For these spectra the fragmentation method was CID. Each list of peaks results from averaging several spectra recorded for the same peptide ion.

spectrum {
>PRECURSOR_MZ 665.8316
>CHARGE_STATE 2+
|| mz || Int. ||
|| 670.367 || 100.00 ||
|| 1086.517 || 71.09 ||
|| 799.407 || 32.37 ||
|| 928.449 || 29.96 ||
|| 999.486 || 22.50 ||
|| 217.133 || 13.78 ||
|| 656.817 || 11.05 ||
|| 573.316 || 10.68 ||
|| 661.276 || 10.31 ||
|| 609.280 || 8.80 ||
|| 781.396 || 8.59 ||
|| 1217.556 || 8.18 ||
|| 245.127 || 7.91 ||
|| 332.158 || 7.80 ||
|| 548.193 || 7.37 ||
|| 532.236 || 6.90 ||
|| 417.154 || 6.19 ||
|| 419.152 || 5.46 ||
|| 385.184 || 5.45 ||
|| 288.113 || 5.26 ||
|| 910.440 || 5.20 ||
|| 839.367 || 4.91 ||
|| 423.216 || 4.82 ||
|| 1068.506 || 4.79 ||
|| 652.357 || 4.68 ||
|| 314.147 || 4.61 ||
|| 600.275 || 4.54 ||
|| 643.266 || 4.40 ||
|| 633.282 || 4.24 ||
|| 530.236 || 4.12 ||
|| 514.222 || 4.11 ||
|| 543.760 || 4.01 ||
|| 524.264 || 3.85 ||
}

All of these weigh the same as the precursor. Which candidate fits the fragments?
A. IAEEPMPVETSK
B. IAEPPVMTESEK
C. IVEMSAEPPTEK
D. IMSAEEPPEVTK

D. Totals of matched b and y ions: 2 for A, 2 for B, 2 for C and 13 for D.

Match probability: 99%
Peak annotations: y5 = 573.316, y6 = 670.367, y7 = 799.407, y8 = 928.449, y9 = 999.486, y10 = 1086.517, y10(2+) = 543.760, y11 = 1217.556, y11(2+) = 609.280, b2 = 245.127, b3 = 332.158, b5 = 532.236, b6 = 661.276, y6-18 = 652.357, y7-18 = 781.396, y8-18 = 910.440, y10-18 = 1068.506, y11-18(2+) = 600.275, b3-18 = 314.147, b4-18 = 385.184, b5-18 = 514.222, b6-18 = 643.266, a2 = 217.133, a6 = 633.282, p-18(2+) = 656.817, int. SAE = 288.113, int. SAEE = 417.154, int. MSAE = 419.152, int. PPEV = 423.216, int. PPEVT = 524.264